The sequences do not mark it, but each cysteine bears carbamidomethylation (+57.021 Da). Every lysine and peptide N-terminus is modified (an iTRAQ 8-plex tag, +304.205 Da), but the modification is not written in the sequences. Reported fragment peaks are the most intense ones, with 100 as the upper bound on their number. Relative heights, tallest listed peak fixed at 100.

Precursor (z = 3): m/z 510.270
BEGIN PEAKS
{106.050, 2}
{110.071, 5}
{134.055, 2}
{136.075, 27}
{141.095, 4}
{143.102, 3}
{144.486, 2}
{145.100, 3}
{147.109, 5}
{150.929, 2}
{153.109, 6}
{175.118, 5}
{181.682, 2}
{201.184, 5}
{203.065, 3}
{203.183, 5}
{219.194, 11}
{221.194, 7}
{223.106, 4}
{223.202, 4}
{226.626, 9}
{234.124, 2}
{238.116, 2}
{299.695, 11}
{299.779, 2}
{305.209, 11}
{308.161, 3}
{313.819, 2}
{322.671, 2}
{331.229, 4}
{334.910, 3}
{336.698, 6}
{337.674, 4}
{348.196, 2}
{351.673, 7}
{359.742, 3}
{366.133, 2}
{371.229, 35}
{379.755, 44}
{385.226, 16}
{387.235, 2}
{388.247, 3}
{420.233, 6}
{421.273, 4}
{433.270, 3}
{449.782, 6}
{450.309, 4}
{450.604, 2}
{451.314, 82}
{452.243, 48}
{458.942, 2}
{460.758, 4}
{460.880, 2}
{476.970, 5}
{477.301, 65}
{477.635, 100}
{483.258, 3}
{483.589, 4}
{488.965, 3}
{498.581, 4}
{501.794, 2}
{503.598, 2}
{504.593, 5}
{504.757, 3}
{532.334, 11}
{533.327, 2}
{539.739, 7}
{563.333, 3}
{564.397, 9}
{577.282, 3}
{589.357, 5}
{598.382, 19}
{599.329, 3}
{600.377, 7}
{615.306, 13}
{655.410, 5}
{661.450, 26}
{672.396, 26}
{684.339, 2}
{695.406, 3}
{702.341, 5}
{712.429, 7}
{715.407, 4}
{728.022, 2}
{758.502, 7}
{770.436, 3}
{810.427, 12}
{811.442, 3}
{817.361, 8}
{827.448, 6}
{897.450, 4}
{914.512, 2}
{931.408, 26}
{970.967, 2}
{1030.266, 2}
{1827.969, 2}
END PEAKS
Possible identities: {"M[+15.9949]YSDNFK": "near certain"}
Molecular formula: C54[13C]14H105N15[15N]2O20S; Calculated mass: 1527.7853 Da; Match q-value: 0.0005; From protein: phosphoenolpyruvate carboxykinase (ATP) (ptpepck, F1SXA3); Protein positions: 589-595; Species: Phaeodactylum tricornutum; Precursor neutral mass: 1527.788 Da; Order not shown by the fragments: none
Peak assignments: imm. Y (136.075); y2^2 (299.695); whole tag (305.209); y3-17^2 (348.196); y1 (451.314); b1 (452.243); parent-17^3 (504.593); y2 (598.382); b2 (615.306); y3-17 (695.406); b3 (702.341); y3 (712.429); y4-17 (810.427); b4 (817.361); y4 (827.448); y5-17 (897.450); b5 (931.408)

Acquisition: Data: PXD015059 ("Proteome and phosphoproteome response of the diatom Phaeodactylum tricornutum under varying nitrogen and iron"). The sample under study is from Phaeodactylum tricornutum. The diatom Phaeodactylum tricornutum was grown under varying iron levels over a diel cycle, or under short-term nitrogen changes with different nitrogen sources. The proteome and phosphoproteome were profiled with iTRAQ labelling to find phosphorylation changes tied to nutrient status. Sample details: material: cells. enzyme=trypsin. The experiment used LTQ Orbitrap Velos as its mass spectrometer.